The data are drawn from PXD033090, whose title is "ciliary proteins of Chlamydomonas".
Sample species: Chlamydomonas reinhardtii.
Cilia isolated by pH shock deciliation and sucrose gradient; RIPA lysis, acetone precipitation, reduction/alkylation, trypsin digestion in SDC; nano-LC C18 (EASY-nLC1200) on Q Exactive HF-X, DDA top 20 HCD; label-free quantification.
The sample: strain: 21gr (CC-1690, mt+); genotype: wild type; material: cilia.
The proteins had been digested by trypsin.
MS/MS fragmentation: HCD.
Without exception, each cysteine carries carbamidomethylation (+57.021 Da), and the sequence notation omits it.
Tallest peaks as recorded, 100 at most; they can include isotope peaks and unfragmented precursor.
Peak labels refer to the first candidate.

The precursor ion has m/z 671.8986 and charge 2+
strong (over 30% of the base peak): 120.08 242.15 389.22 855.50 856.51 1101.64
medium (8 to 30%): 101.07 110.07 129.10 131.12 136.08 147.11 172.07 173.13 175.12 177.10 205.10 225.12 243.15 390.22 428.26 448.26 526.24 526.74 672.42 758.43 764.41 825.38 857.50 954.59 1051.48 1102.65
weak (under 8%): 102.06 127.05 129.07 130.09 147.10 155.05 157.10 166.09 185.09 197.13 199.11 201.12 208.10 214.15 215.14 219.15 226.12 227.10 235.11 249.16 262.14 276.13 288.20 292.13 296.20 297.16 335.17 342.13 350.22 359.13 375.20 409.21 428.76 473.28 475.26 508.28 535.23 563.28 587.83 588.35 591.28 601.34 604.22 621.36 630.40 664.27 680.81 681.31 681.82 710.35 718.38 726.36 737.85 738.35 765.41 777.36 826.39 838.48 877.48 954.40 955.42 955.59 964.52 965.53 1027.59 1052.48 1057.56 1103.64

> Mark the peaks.
101.07 (imm(Q)), 120.08 (imm(F)), 173.13 (internal SI-28), 175.12 (y1), 197.13 (internal VP), 201.12 (internal SI), 214.15 (a2), 225.12 (b2-17), 226.12 (internal PQ), 242.15 (b2), 243.15 (b2 iso1), 276.13 (internal QF), 288.20 (y2), 297.16 (internal PQA), 375.20 (internal QFV), 389.22 (b3), 390.22 (b3 iso1), 428.26 (y8^2), 428.76 (y8^2 iso1), 630.40 (y6), 838.48 (y8-17), 855.50 (y8), 856.51 (y8 iso1), 1101.64 (y10), 1102.65 (y10 iso1)

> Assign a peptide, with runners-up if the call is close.
IQFVPQAASIIR (prob. 0.99)

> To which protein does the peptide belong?
EF-hand domain-containing protein (CHLRE_07g347050v5, A0A2K3DL29), residues 347 to 358 (other genes whose proteins hold it: 1).

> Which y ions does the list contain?
y1, y2, y6, y8 and y10.

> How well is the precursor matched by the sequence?
With a calculated m/z of 671.8957, the error comes to +4.3 ppm.

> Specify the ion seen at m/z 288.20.
Assignment for m/z 288.20: y2, i.e. the last 2 residues (IR), charge 1+.